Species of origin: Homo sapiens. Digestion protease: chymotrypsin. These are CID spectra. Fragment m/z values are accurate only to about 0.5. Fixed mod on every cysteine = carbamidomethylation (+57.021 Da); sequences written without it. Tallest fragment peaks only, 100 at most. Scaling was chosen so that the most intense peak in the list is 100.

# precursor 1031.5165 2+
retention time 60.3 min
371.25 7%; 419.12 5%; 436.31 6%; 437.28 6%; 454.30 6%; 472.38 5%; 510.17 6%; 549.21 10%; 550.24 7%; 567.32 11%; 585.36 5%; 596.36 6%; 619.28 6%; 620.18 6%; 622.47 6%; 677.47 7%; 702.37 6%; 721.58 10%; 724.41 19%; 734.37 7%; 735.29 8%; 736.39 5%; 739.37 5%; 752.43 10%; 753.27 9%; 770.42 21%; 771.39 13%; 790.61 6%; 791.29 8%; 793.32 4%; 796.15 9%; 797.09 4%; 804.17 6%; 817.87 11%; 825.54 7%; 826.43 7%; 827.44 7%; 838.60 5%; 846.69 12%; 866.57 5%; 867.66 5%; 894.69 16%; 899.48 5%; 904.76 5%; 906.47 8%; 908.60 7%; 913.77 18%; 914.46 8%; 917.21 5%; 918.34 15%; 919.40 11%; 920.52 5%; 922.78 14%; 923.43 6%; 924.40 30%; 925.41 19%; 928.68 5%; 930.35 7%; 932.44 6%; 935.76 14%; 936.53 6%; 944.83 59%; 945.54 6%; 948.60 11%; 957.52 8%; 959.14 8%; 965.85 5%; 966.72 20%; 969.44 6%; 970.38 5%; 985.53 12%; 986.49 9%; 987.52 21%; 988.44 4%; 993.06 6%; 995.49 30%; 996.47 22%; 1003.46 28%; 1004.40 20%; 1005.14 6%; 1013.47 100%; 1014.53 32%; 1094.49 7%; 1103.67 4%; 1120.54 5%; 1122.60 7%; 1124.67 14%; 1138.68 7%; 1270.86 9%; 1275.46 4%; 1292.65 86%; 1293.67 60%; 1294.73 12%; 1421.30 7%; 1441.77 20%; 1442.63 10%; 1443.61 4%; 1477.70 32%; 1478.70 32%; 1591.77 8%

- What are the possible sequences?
  SSPVTLGQPASISCRSSQSL, probability 99%

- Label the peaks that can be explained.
  - 1292.65: y_12
- 1293.67: y_12 iso1
- 944.83: y_18++
- 1477.70: y_14
- 1478.70: y_14 iso1
- 924.40: y_8
- 770.42: b_8
- 925.41: y_8 iso1
- 1124.67: y_10
- 771.39: b_8 iso1
- 846.69: y_16++
- 567.32: b_6-H2O
- 752.43: b_8-H2O
- 796.15: y_15++
- 906.47: y_8-H2O
- 677.47: y_6
- 1138.68: b_12
- 371.25: b_4
- 454.30: b_5-H2O
- 585.36: b_6
- 739.37: y_14++
- 1120.54: b_12-H2O
- 472.38: b_5